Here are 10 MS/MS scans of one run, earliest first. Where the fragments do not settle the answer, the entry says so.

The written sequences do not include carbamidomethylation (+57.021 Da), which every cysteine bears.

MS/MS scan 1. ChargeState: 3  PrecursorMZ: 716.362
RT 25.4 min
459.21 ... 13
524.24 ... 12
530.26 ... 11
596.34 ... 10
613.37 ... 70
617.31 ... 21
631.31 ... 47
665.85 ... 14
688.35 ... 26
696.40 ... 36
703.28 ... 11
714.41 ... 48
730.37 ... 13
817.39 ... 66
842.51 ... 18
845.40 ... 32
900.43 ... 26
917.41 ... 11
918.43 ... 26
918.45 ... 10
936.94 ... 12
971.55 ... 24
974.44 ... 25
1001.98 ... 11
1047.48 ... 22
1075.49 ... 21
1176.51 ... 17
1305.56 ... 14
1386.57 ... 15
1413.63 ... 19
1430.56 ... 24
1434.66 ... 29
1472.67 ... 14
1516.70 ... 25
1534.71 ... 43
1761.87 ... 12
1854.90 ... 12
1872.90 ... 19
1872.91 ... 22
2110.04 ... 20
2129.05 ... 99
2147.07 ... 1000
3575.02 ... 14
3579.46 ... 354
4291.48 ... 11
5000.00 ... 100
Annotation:
y5	613.37
y6	714.41
y7	842.51
y8	971.55
y11++	665.85
y12++	730.37
b5	617.31
b6	688.35
b7	817.39
b8	918.43
b9	1047.48
b9++	524.24
b10	1176.51
b11	1305.56
b13	1534.71
b16	1872.90
b16++	936.94
y5-NH3	596.34
y6-H2O	696.40
b8-H2O	900.43
b13-H2O	1516.70
b16-H2O	1854.90
precursor	2147.07
Best match: IRSEMAETEEEKTPLQQK (99%)
Explained intensity: 63%
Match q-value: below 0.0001
Neutral mass: 2146.064 Da

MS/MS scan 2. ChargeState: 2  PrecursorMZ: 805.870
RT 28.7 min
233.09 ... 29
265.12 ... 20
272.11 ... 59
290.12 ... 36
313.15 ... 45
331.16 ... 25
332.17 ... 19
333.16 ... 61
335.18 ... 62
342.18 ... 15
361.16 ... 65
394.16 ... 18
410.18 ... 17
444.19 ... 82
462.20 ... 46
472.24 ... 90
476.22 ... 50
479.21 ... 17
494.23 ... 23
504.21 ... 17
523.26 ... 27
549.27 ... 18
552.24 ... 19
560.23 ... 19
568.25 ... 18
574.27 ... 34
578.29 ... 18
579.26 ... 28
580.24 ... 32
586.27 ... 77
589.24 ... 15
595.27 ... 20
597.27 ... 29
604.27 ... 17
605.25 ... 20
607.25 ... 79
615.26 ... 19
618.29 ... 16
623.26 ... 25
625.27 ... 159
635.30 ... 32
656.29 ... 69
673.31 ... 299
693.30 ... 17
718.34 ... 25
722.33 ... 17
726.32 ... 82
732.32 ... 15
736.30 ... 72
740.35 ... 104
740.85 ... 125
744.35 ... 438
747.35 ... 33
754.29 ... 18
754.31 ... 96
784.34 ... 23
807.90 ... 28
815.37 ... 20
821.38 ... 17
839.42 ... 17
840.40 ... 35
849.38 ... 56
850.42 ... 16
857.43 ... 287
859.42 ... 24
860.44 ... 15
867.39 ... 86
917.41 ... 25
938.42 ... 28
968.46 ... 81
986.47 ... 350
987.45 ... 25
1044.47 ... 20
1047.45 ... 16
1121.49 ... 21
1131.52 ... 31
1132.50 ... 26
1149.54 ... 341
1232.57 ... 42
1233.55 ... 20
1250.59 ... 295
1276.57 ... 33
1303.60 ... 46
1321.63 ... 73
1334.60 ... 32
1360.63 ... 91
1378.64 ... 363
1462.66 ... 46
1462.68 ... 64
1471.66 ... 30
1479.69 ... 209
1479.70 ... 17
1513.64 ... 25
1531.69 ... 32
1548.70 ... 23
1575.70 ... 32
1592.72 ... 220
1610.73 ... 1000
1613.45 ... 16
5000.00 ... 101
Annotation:
y3	335.18
y4	472.24
y5	586.27
y6	673.31
y7	744.35
y8	857.43
y9	986.47
y10	1149.54
y11	1250.59
y12	1321.63
y13	1378.64
y14	1479.69
y14++	740.35
b2	233.09
b3	290.12
b4	361.16
b5	462.20
b6	625.27
b7	754.31
b8	867.39
b9	938.42
b12	1276.57
y6-NH3	656.29
y7-H2O	726.32
y8-H2O	839.42
y8-NH3	840.40
y9-H2O	968.46
y10-H2O	1131.52
y10-NH3	1132.50
y11-H2O	1232.57
y11-NH3	1233.55
y12-H2O	1303.60
y13-H2O	1360.63
y14-NH3	1462.66
b3-H2O	272.11
b5-H2O	444.19
b6-H2O	607.25
b7-H2O	736.30
b8-H2O	849.38
b11-H2O	1121.49
a4	333.16
a6	597.27
precursor	1610.73
TY internal	265.12
TYE internal	394.16
ASNH internal	410.18
y14++ M+1	740.85
Best match: MTGATYELASNHMGK (99%)
Explained intensity: 79%
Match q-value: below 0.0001
Neutral mass: 1609.725 Da

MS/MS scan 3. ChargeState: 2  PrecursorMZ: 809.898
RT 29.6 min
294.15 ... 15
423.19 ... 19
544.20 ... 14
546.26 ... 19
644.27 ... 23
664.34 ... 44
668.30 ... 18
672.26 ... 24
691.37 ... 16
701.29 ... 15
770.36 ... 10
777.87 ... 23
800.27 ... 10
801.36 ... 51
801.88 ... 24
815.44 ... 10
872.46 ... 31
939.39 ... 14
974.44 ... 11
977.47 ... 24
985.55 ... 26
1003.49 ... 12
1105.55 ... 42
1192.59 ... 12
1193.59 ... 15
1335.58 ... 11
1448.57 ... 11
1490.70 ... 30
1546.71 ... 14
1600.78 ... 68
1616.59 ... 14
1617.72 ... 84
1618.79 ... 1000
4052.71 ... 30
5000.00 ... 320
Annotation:
y4	546.26
y7	815.44
y8	872.46
y9	985.55
y13	1490.70
precursor	1618.79
Best match: KCEESLGGLVNEQR (90%)
Explained intensity: 53%
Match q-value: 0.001
Neutral mass: 1617.781 Da

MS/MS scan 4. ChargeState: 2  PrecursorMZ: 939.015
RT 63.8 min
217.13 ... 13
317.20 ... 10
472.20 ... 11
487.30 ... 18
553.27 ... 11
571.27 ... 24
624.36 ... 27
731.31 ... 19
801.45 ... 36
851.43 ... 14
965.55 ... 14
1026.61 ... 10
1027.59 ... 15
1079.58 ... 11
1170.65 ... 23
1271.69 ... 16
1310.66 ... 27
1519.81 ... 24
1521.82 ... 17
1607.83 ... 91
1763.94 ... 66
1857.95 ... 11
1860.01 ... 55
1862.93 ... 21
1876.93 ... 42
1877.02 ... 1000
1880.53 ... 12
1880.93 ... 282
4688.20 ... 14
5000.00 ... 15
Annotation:
y7	801.45
y9	1026.61
y11	1170.65
y12	1271.69
y14	1519.81
y16	1763.94
b8	851.43
precursor	1877.02
Best match: IPFTFTGSPKPELSISR (90%)
Explained intensity: 61%
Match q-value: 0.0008
Neutral mass: 1876.015 Da

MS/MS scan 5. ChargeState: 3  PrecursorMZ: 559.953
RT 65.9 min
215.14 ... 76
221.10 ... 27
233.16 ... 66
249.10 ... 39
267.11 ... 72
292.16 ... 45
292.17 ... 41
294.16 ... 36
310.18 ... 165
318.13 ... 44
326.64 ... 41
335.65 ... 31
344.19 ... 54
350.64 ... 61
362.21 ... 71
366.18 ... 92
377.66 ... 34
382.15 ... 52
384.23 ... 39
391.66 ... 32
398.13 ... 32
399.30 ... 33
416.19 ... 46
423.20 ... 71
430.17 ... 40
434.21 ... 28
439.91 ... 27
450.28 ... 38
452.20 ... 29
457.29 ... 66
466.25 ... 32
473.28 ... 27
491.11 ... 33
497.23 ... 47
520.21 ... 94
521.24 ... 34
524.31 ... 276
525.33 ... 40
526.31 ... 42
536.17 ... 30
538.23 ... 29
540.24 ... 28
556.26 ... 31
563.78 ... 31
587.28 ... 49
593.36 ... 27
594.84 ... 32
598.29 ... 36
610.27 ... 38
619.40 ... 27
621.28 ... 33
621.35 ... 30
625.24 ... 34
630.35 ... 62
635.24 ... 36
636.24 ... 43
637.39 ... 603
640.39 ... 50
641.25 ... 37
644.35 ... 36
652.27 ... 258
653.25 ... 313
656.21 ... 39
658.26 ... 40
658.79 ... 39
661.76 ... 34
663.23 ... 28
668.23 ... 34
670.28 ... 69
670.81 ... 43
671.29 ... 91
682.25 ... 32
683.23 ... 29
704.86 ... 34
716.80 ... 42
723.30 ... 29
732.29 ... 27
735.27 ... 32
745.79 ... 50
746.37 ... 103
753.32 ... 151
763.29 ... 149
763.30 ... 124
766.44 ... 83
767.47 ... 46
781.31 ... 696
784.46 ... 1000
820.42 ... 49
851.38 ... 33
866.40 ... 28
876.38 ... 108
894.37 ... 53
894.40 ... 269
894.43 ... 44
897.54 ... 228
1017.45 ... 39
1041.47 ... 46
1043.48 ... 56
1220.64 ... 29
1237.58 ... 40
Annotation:
y2	310.18
y4	524.31
y5	637.39
y6	784.46
y7	897.54
b2	267.11
b3	366.18
b4	423.20
b5	538.23
b6	653.25
b7	781.31
b8	894.40
b9	1041.47
b9++	521.24
y2-H2O	292.17
y6-H2O	766.44
b2-H2O	249.10
b5-H2O	520.21
b6-H2O	635.24
b6-H2O++	318.13
b7-H2O	763.30
b7-H2O++	382.15
b8-H2O	876.38
b11-H2O	1237.58
a7	753.32
a8	866.40
LT internal	215.14
FLT-H2O internal	344.19
FLT internal	362.21
Best match: EHVGDDQLFLTLYK (99%)
Explained intensity: 61%
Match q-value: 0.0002
Neutral mass: 1676.837 Da

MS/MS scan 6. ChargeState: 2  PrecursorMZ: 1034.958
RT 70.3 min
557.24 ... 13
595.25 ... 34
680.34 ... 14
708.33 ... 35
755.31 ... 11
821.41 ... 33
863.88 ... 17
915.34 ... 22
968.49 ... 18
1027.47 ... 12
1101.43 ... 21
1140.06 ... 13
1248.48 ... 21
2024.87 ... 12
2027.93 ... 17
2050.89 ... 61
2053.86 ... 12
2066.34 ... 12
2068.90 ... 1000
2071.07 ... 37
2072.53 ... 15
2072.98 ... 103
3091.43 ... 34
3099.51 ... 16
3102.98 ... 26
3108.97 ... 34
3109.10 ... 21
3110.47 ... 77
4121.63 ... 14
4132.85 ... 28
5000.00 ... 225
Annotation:
y6	755.31
y7	915.34
y8	1101.43
y9	1248.48
y13++	863.88
b5	595.25
b6	708.33
b7	821.41
b8	968.49
precursor	2068.90
Best match: INDHDIIFWCGDMNYR (90%)
Explained intensity: 60%
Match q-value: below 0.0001
Neutral mass: 2067.901 Da

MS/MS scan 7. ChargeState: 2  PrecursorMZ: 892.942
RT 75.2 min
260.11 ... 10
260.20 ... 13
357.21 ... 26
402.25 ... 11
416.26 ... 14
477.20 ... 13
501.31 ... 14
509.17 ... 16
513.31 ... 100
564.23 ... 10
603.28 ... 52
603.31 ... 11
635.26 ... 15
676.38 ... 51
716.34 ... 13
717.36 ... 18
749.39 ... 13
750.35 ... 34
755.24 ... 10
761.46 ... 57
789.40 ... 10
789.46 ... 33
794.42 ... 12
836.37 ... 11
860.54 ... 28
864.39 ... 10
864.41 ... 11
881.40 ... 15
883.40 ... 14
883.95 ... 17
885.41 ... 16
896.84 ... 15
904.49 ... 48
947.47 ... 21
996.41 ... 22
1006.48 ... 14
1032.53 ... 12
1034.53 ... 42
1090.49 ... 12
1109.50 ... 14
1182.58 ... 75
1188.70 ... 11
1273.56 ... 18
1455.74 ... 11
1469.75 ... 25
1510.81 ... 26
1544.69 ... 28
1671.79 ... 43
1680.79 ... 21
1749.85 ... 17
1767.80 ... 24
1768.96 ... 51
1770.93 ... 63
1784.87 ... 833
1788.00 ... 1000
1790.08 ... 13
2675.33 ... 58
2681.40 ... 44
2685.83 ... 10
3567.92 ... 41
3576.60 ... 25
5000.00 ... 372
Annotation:
y4	416.26
y5	513.31
y6	676.38
y7	789.46
y8	904.49
y10	1182.58
y14	1671.79
b5	603.28
b6	750.35
b7	881.40
b8	996.41
b9	1109.50
precursor-H2O++	883.95
precursor	1784.87
Best match: LKDMDFMDLYPAGIR (90%)
Explained intensity: 37%
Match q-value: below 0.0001
Neutral mass: 1783.869 Da

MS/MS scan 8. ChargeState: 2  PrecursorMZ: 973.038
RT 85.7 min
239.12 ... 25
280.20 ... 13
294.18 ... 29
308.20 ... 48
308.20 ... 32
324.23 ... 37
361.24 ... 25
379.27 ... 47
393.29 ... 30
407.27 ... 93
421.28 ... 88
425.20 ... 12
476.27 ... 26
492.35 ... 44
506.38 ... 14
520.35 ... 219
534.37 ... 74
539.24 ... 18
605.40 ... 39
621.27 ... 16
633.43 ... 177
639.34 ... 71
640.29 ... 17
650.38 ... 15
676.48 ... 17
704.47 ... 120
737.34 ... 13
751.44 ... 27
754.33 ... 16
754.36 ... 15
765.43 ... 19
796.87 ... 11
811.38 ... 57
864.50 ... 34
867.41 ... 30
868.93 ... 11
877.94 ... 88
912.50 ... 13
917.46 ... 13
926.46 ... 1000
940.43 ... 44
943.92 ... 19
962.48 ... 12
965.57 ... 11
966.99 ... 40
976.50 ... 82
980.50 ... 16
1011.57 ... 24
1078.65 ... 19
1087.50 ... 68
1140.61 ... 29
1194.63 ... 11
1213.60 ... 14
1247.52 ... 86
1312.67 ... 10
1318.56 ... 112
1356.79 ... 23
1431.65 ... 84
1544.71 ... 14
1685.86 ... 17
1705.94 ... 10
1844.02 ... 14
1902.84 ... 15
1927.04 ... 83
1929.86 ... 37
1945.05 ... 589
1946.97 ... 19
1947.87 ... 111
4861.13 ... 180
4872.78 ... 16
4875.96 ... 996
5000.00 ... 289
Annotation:
y5	650.38
y6	751.44
y8	965.57
y9	1078.65
y15	1844.02
b2	239.12
b3	425.20
b4	539.24
b5	640.29
b6	754.33
b7	867.41
b8	980.50
b10	1194.63
b14	1685.86
b8-H2O	962.48
b11-H2O++	639.34
precursor	1945.05
Best match: THWNTNIITLTYNLLK (90%)
Explained intensity: 16%
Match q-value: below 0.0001
Neutral mass: 1944.061 Da

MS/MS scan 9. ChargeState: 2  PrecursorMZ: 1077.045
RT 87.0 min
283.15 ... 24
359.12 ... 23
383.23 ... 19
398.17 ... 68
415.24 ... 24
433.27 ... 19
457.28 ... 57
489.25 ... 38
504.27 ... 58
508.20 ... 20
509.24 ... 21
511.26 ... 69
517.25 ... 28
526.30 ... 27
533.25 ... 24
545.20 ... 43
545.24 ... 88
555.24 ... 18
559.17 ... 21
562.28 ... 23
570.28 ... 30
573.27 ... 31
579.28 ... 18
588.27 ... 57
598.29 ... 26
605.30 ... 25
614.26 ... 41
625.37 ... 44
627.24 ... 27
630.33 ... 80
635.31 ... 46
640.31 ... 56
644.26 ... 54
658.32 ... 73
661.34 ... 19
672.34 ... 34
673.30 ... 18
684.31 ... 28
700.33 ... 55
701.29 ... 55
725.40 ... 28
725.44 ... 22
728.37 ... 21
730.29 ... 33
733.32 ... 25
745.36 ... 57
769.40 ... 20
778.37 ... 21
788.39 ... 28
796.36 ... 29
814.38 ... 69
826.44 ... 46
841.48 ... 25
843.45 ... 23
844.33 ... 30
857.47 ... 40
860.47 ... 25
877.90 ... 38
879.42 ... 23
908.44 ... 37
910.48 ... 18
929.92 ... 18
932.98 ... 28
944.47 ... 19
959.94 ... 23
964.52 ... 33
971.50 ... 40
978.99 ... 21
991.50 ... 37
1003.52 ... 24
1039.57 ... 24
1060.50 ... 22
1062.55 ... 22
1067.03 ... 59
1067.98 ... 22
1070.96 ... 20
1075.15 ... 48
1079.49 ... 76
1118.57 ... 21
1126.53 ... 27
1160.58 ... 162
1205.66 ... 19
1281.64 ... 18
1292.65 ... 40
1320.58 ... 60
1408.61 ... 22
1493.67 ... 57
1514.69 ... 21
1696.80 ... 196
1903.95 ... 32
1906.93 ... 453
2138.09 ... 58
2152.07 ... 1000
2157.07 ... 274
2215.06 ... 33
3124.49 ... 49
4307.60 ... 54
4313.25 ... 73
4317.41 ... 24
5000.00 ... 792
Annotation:
y15	1696.80
y17	1906.93
y18++	1003.52
b4	457.28
b6	625.37
Best match: FVPLPAVACASTCNVLFMR (60%)
Neutral mass: 2152.075 Da

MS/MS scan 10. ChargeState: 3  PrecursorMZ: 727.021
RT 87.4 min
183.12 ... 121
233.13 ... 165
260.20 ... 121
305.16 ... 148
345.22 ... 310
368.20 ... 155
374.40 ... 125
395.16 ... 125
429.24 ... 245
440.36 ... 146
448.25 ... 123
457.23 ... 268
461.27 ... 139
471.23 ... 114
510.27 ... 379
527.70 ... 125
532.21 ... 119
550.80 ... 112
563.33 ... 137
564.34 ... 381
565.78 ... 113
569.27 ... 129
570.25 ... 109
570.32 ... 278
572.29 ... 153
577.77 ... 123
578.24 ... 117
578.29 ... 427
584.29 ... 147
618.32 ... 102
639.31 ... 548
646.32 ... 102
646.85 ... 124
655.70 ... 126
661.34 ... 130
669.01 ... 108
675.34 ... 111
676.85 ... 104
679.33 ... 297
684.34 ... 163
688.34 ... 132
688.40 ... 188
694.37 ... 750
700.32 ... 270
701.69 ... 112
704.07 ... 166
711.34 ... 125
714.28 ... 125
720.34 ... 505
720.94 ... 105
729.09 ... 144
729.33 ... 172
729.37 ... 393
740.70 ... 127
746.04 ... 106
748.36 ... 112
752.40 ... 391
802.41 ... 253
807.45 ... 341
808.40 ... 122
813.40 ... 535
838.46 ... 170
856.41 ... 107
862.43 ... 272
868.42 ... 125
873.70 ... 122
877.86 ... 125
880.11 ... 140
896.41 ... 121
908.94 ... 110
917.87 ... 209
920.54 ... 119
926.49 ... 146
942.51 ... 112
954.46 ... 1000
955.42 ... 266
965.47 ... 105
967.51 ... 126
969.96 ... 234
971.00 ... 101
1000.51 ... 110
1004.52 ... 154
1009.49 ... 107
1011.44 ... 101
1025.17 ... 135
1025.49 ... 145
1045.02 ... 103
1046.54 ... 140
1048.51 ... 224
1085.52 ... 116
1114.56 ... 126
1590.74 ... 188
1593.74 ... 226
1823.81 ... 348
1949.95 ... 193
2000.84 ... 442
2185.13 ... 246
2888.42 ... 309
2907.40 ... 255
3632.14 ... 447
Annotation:
y4	510.27
y5	639.31
y6	752.40
y8	954.46
y9	1025.49
y13++	748.36
b4	457.23
b5	570.32
b7	813.40
b8	926.49
y2-NH3	305.16
a4	429.24
Best match: LDDIINELNNASDLESTFR (99%)
Explained intensity: 21%
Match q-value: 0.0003
Neutral mass: 2178.041 Da

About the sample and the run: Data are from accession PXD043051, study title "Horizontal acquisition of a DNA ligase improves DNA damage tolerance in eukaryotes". The biological source of the sample is Adineta vaga. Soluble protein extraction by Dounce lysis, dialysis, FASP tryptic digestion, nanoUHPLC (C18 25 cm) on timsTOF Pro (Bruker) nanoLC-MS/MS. The sample: material: whole animal soluble protein extract. The protease used was trypsin. MS instrument: timsTOF Pro.